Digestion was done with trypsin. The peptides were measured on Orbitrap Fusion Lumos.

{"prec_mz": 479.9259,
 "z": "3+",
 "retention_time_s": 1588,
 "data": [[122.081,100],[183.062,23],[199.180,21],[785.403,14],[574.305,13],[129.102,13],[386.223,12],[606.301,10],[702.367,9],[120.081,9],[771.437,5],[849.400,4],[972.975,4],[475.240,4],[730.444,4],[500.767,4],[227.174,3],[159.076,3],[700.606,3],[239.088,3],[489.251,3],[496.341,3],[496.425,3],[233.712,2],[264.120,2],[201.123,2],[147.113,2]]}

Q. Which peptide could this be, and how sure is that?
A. LLFSKM[Oxidation]QVWNR
Chance of being right: 0.99

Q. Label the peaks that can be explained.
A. 120.08 immonium F, 199.18 a(2), 227.17 b(2), 475.24 y(3), 489.25 y(7)++, 574.31 y(4), 606.30 y(9)++, 702.37 y(5), 785.40 y(6)-CH4SO, 849.40 y(6)

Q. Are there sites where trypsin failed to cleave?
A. 1: after K5.

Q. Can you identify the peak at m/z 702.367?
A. The peak at m/z 702.367 is the ion y(5), which here means the last 5 residues (QVWNR), charge 1+.

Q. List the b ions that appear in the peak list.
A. b2.